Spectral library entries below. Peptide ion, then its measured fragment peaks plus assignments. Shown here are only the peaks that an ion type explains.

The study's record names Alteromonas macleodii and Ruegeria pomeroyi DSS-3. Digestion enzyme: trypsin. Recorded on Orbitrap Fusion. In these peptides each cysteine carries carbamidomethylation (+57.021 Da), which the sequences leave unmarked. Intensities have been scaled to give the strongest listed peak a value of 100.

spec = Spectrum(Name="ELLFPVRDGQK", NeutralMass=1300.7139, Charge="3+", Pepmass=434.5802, mz=[400.224,799.440,215.139,197.128,233.165,473.758,391.711,653.334,468.257,702.389,169.133,685.363,603.317,391.218,782.415,525.276,225.123,338.207,261.159], rel=[100,45,33,30,29,23,16,15,12,11,10,9,8,8,7,7,7,6,5], label=["y7(2+)","y7","a2","int PV","int LF-CO","y8(2+)","y7-NH3(2+)","int PVRDGQ","int PVRD","y6","int PV-CO","y6-NH3","y5","y7-H2O(2+)","y7-NH3","int PVRDG","b2-H2O","b3-H2O","int LF"])
Confidence in the match: 0.99

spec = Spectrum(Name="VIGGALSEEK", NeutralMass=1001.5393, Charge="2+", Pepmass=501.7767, mz=[790.394,185.165,733.366,492.231,213.160,185.129,903.477,276.156,258.145,157.134,186.087,605.315,405.200,387.187,299.171], rel=[100,97,29,20,18,15,10,10,9,8,8,8,7,7,6], label=["y8","a2","y7","y4","b2","int AL","y9","y2","y2-H2O","int AL-CO","int GGA","y5","y3","y3-H2O","int IGGA"])
Confidence in the match: 0.99